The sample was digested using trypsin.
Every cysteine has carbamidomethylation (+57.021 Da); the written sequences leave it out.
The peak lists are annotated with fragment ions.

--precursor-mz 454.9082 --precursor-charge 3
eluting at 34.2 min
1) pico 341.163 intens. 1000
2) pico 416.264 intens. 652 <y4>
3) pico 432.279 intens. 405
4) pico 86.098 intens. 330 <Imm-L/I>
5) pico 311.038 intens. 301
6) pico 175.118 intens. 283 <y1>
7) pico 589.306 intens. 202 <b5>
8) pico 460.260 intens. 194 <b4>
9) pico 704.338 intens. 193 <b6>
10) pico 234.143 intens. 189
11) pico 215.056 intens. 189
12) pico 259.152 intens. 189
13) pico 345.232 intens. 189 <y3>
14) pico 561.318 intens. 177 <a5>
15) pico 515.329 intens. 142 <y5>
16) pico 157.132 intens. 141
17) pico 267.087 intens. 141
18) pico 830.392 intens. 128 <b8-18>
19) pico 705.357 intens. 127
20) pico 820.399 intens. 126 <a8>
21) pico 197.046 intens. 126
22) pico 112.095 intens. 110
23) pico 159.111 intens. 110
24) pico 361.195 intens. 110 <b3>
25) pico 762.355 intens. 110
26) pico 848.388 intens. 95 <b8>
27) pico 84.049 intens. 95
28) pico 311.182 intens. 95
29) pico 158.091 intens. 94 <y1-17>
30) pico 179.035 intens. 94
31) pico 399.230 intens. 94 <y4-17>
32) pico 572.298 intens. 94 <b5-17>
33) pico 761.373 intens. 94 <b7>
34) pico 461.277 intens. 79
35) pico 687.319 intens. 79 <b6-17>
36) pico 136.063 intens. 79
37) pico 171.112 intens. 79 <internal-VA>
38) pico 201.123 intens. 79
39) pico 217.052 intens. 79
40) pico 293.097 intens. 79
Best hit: RFGVEDGSVAGLR (almost certain, 99%)
Error: -1.8 ppm
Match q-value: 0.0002
Observed mass: 1361.703 Da
Residues whose order the peaks leave open: R1-G3, G11-L12